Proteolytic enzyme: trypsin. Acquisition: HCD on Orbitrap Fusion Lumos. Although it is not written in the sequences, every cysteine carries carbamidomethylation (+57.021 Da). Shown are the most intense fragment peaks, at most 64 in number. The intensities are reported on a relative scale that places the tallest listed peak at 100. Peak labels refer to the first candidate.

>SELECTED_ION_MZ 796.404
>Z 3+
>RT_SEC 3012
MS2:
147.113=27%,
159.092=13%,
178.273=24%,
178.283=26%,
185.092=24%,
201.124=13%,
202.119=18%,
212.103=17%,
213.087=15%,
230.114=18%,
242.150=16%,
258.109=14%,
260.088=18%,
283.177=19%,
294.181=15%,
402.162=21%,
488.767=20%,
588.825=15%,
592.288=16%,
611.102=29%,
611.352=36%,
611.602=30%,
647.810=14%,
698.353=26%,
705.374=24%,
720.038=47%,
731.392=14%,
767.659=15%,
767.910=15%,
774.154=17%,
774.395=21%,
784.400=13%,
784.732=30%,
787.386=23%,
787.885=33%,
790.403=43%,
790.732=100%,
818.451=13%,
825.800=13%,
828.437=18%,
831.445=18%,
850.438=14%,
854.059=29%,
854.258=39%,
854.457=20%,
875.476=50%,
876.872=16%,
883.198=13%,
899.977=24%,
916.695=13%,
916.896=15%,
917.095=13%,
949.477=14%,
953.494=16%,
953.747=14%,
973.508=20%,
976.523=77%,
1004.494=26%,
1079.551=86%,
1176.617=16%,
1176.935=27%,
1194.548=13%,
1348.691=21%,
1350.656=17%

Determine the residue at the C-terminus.
Lysine, symbol K.

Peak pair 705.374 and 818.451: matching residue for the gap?
Delta = 113.077; match: leucine or isoleucine (L/I) (residue mass 113.084).

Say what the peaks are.
147.113,y1
592.288,y4
705.374,y5
818.451,y6
875.476,y7
976.523,y8
488.767,y8++
588.825,y10++
1348.691,y12
731.392,y13++
831.445,y15++
899.977,y16++
973.508,y17++
1079.551,y19++
720.038,y19+++
230.114,b2
212.103,b2-H2O
213.087,b2-NH3
1194.548,b11-NH3
647.810,b12-H2O++
202.119,a2
790.403,precursor-H2O+++
790.732,precursor-NH3+++
201.124,TV internal

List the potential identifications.
QTPDFHTVIGDTVTGLLERCK [0.99]